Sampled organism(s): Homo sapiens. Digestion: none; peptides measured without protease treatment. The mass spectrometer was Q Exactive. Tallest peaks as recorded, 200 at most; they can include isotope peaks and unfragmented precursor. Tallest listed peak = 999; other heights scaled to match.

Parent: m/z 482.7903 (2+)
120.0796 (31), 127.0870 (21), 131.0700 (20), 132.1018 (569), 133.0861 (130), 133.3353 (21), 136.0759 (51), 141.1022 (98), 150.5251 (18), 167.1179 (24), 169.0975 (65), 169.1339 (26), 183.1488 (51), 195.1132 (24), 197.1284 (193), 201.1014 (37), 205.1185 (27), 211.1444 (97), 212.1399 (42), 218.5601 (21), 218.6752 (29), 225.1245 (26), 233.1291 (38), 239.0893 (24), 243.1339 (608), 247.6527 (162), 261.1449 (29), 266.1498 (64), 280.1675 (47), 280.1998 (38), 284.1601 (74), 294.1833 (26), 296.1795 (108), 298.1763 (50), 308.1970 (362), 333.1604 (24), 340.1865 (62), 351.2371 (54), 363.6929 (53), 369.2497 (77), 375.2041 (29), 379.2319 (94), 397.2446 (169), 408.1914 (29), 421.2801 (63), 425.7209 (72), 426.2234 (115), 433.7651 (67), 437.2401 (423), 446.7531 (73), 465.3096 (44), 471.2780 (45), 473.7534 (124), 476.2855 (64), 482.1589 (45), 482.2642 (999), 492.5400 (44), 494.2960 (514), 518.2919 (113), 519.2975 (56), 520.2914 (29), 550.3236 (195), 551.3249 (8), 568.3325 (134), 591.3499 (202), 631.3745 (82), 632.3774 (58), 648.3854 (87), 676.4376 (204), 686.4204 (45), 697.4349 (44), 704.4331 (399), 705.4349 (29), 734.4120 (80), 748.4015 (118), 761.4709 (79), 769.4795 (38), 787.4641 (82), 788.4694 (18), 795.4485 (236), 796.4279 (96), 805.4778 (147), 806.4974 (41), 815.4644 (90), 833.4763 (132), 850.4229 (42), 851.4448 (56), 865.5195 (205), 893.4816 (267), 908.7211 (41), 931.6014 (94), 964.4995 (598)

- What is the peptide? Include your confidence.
  LPSVPPLEL
Estimated probability: 0.95

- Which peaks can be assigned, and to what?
  y1 (132.1018), y2 (261.1449), y4 (471.2780), y5 (568.3325), b2 (211.1444), b3 (298.1763), b4 (397.2446), b5 (494.2960), b6 (591.3499), b7 (704.4331), b8 (833.4763), y2-H2O (243.1339), y5-H2O (550.3236), b3-H2O (280.1675), b4-H2O (379.2319), b5-H2O (476.2855), b7-H2O (686.4204), b8-H2O (815.4644), a2 (183.1488), a4 (369.2497), a7 (676.4376), a8 (805.4778), int(PSV-H2O) (266.1498), int(PSV) (284.1601), int(VPP) (294.1833), int(PPL) (308.1970), int(PLE) (340.1865), int(PPLE) (437.2401), y5-H2O isotope (551.3249), b7 isotope (705.4349)

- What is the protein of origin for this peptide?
  Mediator of RNA polymerase II transcription subunit 15 (MED15, Q96RN5), residues 715 to 723.

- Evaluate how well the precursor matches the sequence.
  Referenced to the computed m/z of 482.7893, the error is +2.0 ppm.

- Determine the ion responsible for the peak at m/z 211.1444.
  The identity of the m/z 211.1444 peak is b2: the first 2 residues (LP), charge 1+.

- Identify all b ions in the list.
  b2, b3, b4, b5, b6, b7 and b8.